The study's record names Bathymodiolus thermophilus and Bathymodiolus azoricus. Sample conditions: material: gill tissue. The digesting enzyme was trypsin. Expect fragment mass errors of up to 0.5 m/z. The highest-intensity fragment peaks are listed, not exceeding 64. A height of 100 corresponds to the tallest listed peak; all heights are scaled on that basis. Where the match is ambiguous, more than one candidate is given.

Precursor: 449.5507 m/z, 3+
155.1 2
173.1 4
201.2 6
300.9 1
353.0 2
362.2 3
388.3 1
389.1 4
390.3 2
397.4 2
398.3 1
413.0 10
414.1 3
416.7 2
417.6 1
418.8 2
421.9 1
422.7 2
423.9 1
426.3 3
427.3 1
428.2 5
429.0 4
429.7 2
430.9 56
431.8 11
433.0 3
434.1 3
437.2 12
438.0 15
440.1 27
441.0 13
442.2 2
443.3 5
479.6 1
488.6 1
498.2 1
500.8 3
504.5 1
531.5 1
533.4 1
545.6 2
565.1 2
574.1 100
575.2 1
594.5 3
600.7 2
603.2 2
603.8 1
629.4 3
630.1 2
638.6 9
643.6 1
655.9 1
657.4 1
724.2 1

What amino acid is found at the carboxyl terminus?
K (lysine).

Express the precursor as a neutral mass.
Evaluating 3 × (m/z − 1.00728) gives 1345.630 Da.

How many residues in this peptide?
It has 12 residues.

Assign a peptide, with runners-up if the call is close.
AEGNEAISHYQK
ID confidence: 99%

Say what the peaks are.
438.0	y3
574.1	y10++
638.6	y11++
500.8	b5